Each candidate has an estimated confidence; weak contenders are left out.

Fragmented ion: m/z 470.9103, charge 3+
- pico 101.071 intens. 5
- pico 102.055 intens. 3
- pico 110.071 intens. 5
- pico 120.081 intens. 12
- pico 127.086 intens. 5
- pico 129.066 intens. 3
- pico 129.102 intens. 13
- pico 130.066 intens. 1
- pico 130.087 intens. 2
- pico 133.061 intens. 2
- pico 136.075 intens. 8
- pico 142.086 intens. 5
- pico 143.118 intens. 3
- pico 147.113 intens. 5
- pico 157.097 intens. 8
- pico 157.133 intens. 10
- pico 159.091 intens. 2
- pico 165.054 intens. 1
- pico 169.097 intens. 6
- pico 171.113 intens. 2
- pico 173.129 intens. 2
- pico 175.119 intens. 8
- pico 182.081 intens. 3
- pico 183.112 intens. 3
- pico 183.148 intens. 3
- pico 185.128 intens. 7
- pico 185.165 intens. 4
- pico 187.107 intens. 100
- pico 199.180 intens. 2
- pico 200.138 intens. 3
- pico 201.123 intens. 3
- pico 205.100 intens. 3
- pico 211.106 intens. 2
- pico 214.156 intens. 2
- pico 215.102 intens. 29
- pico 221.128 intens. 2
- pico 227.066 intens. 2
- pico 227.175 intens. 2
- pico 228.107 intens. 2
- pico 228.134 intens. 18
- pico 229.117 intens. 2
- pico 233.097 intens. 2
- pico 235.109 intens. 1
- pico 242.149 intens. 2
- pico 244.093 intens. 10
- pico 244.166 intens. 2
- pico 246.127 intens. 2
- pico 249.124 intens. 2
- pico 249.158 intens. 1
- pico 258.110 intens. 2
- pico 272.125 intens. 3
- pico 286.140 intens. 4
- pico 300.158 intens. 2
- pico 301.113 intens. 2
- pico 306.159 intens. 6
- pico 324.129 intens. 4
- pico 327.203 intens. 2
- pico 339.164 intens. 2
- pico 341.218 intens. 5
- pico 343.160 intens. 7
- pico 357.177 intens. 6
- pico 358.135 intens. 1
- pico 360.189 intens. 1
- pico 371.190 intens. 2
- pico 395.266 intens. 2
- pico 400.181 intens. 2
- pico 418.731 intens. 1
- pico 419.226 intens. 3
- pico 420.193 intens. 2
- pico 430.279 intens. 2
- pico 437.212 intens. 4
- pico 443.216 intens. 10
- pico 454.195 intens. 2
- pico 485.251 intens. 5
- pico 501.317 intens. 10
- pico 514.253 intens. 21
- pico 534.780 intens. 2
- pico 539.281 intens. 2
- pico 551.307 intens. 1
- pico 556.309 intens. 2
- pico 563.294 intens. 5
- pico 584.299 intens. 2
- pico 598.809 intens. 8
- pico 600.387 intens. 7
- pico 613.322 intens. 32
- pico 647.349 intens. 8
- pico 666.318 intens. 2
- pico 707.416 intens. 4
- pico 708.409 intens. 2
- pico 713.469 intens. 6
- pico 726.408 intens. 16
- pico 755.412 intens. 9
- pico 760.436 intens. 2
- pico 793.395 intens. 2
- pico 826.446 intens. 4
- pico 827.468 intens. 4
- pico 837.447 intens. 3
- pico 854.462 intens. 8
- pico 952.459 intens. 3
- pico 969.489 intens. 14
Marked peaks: y1 175.119; y2 306.159; y3 443.216; y4 514.253; y5 613.322; y6 726.408; y7 854.462; y8 969.489; y8++ 485.251; y9++ 534.780; y10++ 563.294; y11++ 598.809; b2 215.102; b3 286.140; b4 343.160; y7-NH3 837.447; y7-NH3++ 419.226; y8-NH3 952.459; a2 187.107; int(AG) 129.066; int(GV-CO) 129.102; int(VA-CO) 143.118; int(GV) 157.097; int(VA) 171.113; int(QI-CO) 214.156; int(VAG) 228.134; int(QI) 242.149; int(DQ) 244.093; int(GVD) 272.125; int(VAGV) 327.203; int(QIV) 341.218; int(DQI) 357.177; int(GVDQ) 400.181; Q immonium 101.071; H immonium 110.071
Peptide matches: {"DVAGVDQIVAHMR": "high, 99%"}
PTMs: none | Elemental formula: C59H99N19O19S | Calculated mass: 1409.7085 Da | Explained intensity: 64% | Cleavages seen: 11 of 12 | Protein: Conserved hypothetical exported protein (RL0464, Q1MM45) | Position in protein: 136-148 | Species: Rhizobium johnstonii | Observed mass: 1409.709 Da

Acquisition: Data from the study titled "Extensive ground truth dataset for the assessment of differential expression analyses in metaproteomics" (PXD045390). Proteolytic enzyme: trypsin. Acquisition: HCD on Orbitrap Exploris 480.